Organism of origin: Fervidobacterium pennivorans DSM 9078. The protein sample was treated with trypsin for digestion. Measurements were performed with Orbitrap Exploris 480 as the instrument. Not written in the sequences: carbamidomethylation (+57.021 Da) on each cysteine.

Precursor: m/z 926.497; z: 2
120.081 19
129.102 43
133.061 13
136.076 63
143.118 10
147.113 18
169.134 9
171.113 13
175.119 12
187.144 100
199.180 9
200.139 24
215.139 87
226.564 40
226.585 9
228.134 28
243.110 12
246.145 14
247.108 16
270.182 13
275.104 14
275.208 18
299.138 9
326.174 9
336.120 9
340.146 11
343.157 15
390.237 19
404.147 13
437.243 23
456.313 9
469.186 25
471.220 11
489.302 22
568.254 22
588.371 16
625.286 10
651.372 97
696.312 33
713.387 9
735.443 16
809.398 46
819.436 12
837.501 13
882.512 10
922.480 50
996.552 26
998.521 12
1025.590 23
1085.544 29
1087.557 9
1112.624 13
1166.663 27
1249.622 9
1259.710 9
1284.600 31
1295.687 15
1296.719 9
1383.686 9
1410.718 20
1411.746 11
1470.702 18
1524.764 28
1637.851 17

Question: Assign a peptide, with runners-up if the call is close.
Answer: TIINDEGINFFVVDKK - 0.99

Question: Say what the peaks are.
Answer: F immonium at 120.081 | y1-H2O at 129.102 | y1 at 147.113 | a2 at 187.144 | b2 at 215.139 | y2 at 275.208 | y3 at 390.237 | y4 at 489.302 | y5 at 588.371 | y6 at 735.443 | y14++ at 819.436 | y7 at 882.512 | y8 at 996.552 | y10 at 1166.663 | y11 at 1295.687 | y12 at 1410.718 | y13 at 1524.764 | y14 at 1637.851